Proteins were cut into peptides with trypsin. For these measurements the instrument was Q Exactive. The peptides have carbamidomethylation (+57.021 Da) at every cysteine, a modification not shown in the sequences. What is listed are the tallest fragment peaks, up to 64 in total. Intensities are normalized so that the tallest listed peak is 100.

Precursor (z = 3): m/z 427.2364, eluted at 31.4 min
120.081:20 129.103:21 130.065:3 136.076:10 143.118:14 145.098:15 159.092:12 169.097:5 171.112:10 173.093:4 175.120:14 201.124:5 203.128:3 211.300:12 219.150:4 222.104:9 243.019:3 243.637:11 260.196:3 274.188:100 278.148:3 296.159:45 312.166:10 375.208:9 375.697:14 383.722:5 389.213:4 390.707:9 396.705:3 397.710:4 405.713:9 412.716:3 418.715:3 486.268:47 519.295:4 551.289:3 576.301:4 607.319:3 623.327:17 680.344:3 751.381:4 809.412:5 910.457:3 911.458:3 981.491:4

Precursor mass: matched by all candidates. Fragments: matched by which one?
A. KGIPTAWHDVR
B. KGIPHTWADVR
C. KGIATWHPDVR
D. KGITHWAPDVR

Best fit: C

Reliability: 99%
Ion assignments: y2 = 274.188; y4 = 486.268; y5 = 623.327; internal-AT-CO = 145.098; y1 = 175.120; internal-GI-CO = 143.118; W immonium = 159.092; y4 2+ = 243.637; y5 2+ = 312.166; internal-GI = 171.112; b2-NH3 = 169.097; y6 = 809.412; y10 2+ = 576.301; y8 = 981.491; y3 = 389.213; internal-AT = 173.093; y7 M+1 = 911.458; y7 = 910.457